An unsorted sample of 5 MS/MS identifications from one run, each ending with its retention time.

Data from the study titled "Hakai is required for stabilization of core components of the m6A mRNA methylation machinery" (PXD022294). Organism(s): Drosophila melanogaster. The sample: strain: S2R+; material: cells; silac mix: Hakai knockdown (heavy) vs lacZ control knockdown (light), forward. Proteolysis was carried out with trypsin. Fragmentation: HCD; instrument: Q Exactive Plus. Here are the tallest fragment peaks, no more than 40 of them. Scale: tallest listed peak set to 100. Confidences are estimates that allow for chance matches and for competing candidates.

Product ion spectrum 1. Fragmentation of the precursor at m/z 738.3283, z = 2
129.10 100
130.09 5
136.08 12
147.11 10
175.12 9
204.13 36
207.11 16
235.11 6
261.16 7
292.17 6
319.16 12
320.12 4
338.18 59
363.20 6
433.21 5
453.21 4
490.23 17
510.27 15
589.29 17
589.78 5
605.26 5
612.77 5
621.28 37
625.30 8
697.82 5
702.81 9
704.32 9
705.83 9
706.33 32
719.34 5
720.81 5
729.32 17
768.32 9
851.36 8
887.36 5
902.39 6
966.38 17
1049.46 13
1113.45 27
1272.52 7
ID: AYKFDM[Oxidation]DVGNN[Deamidated]GK
ID confidence: 99%
Identified fragments: y1 = 147.11; y2 = 204.13; y3 = 319.16; y4 = 433.21; y5 = 490.23; y6 = 589.29; y7 = 704.32; y8 = 851.36; y9 = 966.38; y10 = 1113.45; y11++ = 621.28; y12++ = 702.81; b2 = 235.11; b3 = 363.20; b4 = 510.27; b5 = 625.30; b7 = 887.36; b11 = 1272.52; y1-H2O = 129.10; y1-NH3 = 130.09; y9-CH4SO = 902.39; y10-CH4SO = 1049.46; y11-NH3++ = 612.77; a2 = 207.11; p-CH4SO++ = 706.33; p-H2O++ = 729.32; internal-YK = 292.17; imm. Y = 136.08
Retention time: 42.3 min

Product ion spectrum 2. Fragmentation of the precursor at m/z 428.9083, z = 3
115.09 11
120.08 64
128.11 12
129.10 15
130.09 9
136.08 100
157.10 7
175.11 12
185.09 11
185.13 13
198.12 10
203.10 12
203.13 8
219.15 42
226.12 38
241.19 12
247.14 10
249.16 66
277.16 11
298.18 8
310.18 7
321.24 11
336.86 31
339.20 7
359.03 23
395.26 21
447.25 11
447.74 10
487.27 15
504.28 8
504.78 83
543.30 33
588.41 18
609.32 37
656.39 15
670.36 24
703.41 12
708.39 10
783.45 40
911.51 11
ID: YLPQLGYEK[Label:13C(6)15N(2)]R[Label:13C(6)15N(4)]
ID confidence: 99%
Identified fragments: y1 = 185.13; y2 = 321.24; y5 = 670.36; y6 = 783.45; y7 = 911.51; y8++ = 504.78; y8+++ = 336.86; b2 = 277.16; y7-H2O++ = 447.25; y7-NH3++ = 447.74; a2 = 249.16; internal-PQ-CO = 198.12; internal-PQ = 226.12; internal-LPQ = 339.20; imm. Y = 136.08
Retention time: 58.0 min

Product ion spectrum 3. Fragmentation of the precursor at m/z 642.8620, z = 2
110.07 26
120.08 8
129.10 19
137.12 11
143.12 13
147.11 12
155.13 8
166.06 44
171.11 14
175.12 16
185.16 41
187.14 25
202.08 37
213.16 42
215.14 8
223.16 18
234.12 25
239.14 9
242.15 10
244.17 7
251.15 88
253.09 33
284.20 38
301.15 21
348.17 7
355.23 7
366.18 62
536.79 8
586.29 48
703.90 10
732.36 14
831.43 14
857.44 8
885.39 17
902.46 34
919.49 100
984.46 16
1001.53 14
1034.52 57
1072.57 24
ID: VLAVAVYNHYK[Label:13C(6)15N(2)]
ID confidence: 99%
Identified fragments: y1 = 155.13; y5 = 732.36; y6 = 831.43; y7 = 902.46; y8 = 1001.53; y9 = 1072.57; y9++ = 536.79; b2 = 213.16; b3 = 284.20; y1-H2O = 137.12; a2 = 185.16; internal-AVA = 242.15; internal-LAVA = 355.23; imm. H = 110.07
Retention time: 64.2 min

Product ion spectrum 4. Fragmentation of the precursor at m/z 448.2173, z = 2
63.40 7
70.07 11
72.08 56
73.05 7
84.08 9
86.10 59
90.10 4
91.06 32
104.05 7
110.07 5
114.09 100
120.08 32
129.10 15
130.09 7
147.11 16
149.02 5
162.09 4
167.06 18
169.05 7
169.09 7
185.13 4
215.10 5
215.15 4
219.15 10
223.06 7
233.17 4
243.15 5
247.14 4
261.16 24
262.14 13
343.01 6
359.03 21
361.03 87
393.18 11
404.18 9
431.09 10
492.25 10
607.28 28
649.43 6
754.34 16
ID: [Acetyl]-VFDVMDK
ID confidence: 90%
Identified fragments: y1 = 147.11; y2 = 262.14; y3 = 393.18; y4 = 492.25; y5 = 607.28; y6 = 754.34; b3 = 404.18; y1-H2O = 129.10; y1-NH3 = 130.09; a1 = 114.09; a2 = 261.16; internal-DV = 215.10; imm. V = 72.08; imm. K-NH3 = 84.08; imm. M = 104.05; imm. F = 120.08
Retention time: 108.2 min

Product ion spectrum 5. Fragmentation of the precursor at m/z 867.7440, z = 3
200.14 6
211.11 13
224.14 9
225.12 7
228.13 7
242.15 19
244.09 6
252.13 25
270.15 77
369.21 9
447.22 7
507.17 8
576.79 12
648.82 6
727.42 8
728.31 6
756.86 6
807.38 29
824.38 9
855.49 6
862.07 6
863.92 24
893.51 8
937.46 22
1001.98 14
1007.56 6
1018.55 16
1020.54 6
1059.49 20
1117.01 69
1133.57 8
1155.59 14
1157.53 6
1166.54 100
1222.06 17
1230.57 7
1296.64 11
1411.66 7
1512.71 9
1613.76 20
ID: [Acetyl]-VQVDDEFITTDYDYQTSHVKR
ID confidence: 85%
Identified fragments: y6 = 727.42; y7 = 855.49; y8 = 1018.55; y9 = 1133.57; y10 = 1296.64; y10++ = 648.82; y11 = 1411.66; y12 = 1512.71; y12++ = 756.86; y13 = 1613.76; y13++ = 807.38; y14++ = 863.92; y15++ = 937.46; y16++ = 1001.98; y17++ = 1059.49; y18++ = 1117.01; y19++ = 1166.54; y20++ = 1230.57; b2 = 270.15; b3 = 369.21; b6 = 728.31; y19-H2O++ = 1157.53; y20-NH3++ = 1222.06; b2-H2O = 252.13; a2 = 242.15; p-NH3+++ = 862.07; internal-QV-CO = 200.14; internal-QV = 228.13; internal-DDEF = 507.17
Retention time: 105.3 min